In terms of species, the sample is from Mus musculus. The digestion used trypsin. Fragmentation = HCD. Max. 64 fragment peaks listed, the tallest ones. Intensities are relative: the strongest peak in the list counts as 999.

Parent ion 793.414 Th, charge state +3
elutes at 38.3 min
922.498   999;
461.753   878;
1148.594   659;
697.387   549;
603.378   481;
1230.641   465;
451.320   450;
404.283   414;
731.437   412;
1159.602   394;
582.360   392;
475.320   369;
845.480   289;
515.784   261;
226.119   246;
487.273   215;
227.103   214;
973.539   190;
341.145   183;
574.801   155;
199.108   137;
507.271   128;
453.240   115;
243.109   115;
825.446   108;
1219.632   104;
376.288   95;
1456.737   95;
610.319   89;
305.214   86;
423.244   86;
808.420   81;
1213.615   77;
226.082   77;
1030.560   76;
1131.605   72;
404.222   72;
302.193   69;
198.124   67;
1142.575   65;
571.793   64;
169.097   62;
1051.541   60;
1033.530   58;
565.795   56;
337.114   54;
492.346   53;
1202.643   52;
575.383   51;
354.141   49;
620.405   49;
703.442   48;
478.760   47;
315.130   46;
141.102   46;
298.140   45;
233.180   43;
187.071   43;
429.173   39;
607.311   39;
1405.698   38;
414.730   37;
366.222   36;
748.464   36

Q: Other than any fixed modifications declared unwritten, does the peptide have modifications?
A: Yes: a TMTpro tag on the N-terminus and a TMTpro tag on K16.

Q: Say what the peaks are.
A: 451.320: y(1), 582.360: y(2), 697.387: y(3), 825.446: y(4), 922.498: y(5), 461.753: y(5)++, 1051.541: y(6), 1148.594: y(7), 574.801: y(7)++, 1219.632: y(8), 610.319: y(8)++, 1405.698: y(10), 404.283: b(1), 475.320: b(2), 603.378: b(3), 731.437: b(4), 845.480: b(5), 973.539: b(6), 1030.560: b(7), 1159.602: b(8), 1230.641: b(9), 1456.737: b(11), 808.420: y(4)-NH3, 404.222: y(4)-H2O++, 453.240: y(5)-NH3++, 1033.530: y(6)-H2O, 565.795: y(7)-H2O++, 1142.575: b(8)-NH3, 1213.615: b(9)-NH3, 376.288: a(1), 575.383: a(3), 703.442: a(4), 1131.605: a(8), 1202.643: a(9), 141.102: internal-AP-CO, 169.097: internal-AP, 187.071: internal-GE, 198.124: internal-PQ-CO, 199.108: internal-PE-CO, 226.119: internal-PQ, 227.103: internal-PE, 243.109: internal-QN, 298.140: internal-EAP, 315.130: internal-QGE, 341.145: internal-PQD, 429.173: internal-NQGE, 305.214: intact tag

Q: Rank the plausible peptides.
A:
1) [TMTpro]-VAQQNQGEAPEPQDMK[TMTpro]	99%

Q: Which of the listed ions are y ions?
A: y1, y2, y3, y4, y5, y6, y7, y8 and y10.

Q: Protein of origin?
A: Cytoplasmic dynein 1 heavy chain 1 (Dync1h1, Q9JHU4), residues 489 to 504.